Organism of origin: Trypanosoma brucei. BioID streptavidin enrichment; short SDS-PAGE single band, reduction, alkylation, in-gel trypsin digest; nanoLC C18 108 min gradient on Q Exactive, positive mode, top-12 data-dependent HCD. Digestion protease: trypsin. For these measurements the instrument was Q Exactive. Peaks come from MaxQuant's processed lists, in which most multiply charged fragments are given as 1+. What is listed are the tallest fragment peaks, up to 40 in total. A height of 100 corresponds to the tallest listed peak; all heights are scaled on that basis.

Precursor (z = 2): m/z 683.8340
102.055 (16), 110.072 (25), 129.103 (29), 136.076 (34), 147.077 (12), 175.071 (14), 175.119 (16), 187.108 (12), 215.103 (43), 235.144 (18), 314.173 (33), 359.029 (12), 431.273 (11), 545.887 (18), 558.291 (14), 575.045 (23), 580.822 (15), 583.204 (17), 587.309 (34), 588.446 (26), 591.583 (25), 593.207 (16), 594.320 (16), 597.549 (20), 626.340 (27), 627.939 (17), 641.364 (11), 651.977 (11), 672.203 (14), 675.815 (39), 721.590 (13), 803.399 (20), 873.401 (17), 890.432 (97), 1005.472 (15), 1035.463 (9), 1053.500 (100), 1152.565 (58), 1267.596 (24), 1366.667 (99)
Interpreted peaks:
y3	431.273
y6	803.399
y7	890.432
y8	1053.500
y9	1152.565
y10	1267.596
b2	215.103
b3	314.173
y1-H2O	129.103
y7-NH3	873.401
a2	187.108
precursor	1366.667
imm E	102.055
imm Y	136.076
Top hit: VDVYSNEEQRK
Chance of being right: 99%
Monoisotopic mass: 1365.6525 Da; Error: +0.7 ppm; Intensity explained: 55%; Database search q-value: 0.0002; Protein: Uncharacterized protein (Tb08.4A8.650, Q57UV8); Position in protein: 361-371; Species: Trypanosoma brucei; Precursor neutral mass: 1365.653 Da; Residues whose order the peaks leave open: N6-E8, Q9-K11